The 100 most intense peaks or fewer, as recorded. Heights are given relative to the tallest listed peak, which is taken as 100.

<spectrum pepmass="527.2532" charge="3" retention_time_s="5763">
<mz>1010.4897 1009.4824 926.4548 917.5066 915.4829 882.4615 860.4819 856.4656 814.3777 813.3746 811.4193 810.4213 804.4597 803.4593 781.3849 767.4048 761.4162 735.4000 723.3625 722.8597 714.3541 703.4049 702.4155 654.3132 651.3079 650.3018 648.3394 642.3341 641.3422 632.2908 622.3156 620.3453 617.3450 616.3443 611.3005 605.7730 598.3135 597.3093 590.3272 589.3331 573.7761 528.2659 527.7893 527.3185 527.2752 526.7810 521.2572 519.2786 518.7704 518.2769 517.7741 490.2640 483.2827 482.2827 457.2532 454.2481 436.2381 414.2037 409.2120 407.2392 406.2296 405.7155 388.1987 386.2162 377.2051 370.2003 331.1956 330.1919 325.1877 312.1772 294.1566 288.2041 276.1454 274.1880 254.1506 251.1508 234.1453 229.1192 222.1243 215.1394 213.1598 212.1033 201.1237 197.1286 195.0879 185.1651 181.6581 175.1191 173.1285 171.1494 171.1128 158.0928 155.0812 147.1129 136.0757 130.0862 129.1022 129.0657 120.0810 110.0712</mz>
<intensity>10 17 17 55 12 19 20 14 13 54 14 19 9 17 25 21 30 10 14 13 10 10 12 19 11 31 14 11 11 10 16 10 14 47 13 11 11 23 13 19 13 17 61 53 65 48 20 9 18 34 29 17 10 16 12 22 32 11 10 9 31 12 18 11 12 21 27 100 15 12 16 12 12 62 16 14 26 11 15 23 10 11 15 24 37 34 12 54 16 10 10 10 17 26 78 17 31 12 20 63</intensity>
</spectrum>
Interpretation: AGQLHM[Oxidation]IYEDTASK
Chance of being right: 99%
Not ruled out: nothing close
PTMs: oxidation on M6; Intensity explained: 23%; Backbone bonds with an ion: 9 of 13; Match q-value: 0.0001; Neutral mass: 1578.738 Da; Residues the ladder does not order: A1-G2, Q3-L4, H5-M6, T11-A12
Assigned peaks:
110.0712  Imm-H
129.0657  b2
129.1022  y1-H2O
130.0862  y1-NH3
136.0757  Imm-Y
147.1129  y1
234.1453  y2
406.2296  y4
521.2572  y5
573.7761  y10-CH4SO++
605.7730  y10++
632.2908  y6-H2O
650.3018  y6
651.3079  y6 isotope
654.3132  b6
813.3746  y7
814.3777  y7 isotope
926.4548  y8
1009.4824  y9-CH4SO
1010.4897  y9-CH4SO isotope

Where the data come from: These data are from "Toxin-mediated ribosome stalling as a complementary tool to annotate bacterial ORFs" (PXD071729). Derived from Mycobacterium tuberculosis H37Rv. The proteins had been digested by trypsin. Measurements were performed with Orbitrap Eclipse as the instrument.